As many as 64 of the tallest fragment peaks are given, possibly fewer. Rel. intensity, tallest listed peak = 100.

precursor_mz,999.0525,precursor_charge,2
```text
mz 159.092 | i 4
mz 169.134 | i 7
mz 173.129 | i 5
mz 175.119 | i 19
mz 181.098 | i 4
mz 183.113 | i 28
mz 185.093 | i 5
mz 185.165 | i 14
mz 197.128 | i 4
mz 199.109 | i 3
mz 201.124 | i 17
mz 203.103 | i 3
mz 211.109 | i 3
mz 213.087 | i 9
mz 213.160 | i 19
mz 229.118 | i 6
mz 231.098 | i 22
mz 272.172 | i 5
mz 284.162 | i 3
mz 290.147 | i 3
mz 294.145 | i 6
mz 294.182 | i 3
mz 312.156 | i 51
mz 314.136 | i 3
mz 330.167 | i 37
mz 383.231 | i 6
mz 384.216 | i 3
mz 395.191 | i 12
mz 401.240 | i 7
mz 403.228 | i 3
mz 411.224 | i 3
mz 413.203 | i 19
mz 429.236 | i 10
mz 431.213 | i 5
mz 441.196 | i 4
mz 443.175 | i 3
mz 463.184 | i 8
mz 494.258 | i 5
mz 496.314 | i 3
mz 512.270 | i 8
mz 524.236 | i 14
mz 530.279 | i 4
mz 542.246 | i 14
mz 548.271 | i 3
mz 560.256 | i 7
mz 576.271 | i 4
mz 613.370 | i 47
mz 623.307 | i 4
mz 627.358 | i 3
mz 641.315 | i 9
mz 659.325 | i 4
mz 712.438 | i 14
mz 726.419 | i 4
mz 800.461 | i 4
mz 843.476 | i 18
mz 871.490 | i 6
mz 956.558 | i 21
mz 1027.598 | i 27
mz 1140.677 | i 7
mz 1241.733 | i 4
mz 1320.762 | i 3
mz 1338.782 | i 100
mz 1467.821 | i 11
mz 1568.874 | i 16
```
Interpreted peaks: 175.119 is y1; 290.147 is y2; 403.228 is y3; 613.370 is y5; 712.438 is y6; 843.476 is y7; 956.558 is y8; 1027.598 is y9; 1140.677 is y10; 1241.733 is y11; 1338.782 is y12; 1467.821 is y13; 1568.874 is y14; 201.124 is b2; 330.167 is b3; 429.236 is b4; 530.279 is b5; 659.325 is b6; 1320.762 is y12-H2O; 183.113 is b2-H2O; 312.156 is b3-H2O; 411.224 is b4-H2O; 512.270 is b5-H2O; 641.315 is b6-H2O; 173.129 is a2; 401.240 is a4; 169.134 is VP-CO internal; 181.098 is PT-H2O internal; 197.128 is VP internal; 199.109 is PT internal; 203.103 is TE-CO internal; 211.109 is EV-H2O internal; 213.087 is TE-H2O internal; 229.118 is EV internal; 231.098 is TE internal; 383.231 is PTLA internal; 431.213 is TEVT internal; 496.314 is PTLAL internal; 627.358 is PTLALM internal
ID: VTEVTEPTLALMVPLLDR
Confidence: 0.99
Mods: none
Calculated monoisotopic mass: 1996.0915 Da
Error: -0.5 ppm
Bonds covered: 15 of 17
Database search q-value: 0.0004
From protein: Elongation factor 3 (SMACR_03040, A0A8S8ZNZ7)
Residues: 242-259
Peptide ends: one end was not made by the enzyme
Stretches of unproven order: V1-T2, P14-L15

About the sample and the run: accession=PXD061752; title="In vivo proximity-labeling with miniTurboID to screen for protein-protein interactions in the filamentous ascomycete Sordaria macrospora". Sample species: Sordaria macrospora. Mycelium grown 3 days in BMM, biotin pulse; lysis, Strep-Tactin affinity capture of biotinylated proteins, SDS-PAGE, in-gel trypsin digestion, C18 StageTips; nanoLC C18 on Q Exactive HF, data-dependent top10 HCD; MaxQuant LFQ. Experimental condition: material: mycelium, biotin affinity-enriched proteins; medium: Biomalt maize medium. Digested with trypsin. Recorded on Q Exactive HF. Charge deconvolution was applied to those fragments whose charge was readable.